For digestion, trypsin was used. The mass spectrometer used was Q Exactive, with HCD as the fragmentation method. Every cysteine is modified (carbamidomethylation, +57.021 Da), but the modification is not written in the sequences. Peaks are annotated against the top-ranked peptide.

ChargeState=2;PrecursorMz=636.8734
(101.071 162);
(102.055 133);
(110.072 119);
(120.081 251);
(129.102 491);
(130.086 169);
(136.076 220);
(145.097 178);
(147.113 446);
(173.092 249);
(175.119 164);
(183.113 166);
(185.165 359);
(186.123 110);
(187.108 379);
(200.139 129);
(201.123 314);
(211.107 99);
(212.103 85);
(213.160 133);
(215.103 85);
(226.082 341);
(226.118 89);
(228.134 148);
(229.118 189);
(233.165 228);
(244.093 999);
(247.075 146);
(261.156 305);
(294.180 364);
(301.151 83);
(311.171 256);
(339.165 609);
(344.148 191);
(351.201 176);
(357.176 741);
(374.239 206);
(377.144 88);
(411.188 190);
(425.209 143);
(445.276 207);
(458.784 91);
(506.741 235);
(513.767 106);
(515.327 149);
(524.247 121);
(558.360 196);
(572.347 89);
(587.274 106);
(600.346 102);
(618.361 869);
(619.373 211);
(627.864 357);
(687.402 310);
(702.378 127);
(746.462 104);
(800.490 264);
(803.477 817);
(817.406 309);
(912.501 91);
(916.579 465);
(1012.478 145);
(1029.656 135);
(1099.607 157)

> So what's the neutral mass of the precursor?
Applying (m/z − 1.00728) × 2 yields 1271.732 Da.

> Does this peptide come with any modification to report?
No.

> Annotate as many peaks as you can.
102.055 = a(1) | 120.081 = Imm-F | 129.102 = y(1)-H2O | 130.086 = y(1)-NH3 | 147.113 = y(1) | 186.123 = int(GK) | 200.139 = int(NL-CO) | 226.082 = b(2)-H2O | 228.134 = int(NL) | 244.093 = b(2) | 294.180 = y(2) | 339.165 = b(3)-H2O | 351.201 = y(3) | 357.176 = b(3) | 458.784 = y(9)^2 | 515.327 = y(10)^2 | 572.347 = y(11)^2 | 618.361 = y(6) | 627.864 = p-H2O^2 | 746.462 = y(7) | 803.477 = y(8)

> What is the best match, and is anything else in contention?
ENLLGKPGIGFK [90%]
Likely also present: ATGNQLELALNK, 2+, precursor 636.35. Ions: 173.092 = b(2) | 261.156 = y(2) | 374.239 = y(3) | 445.276 = y(4) | 558.360 = y(5) | 687.402 = y(6) | 800.490 = y(7) | 1099.607 = y(10)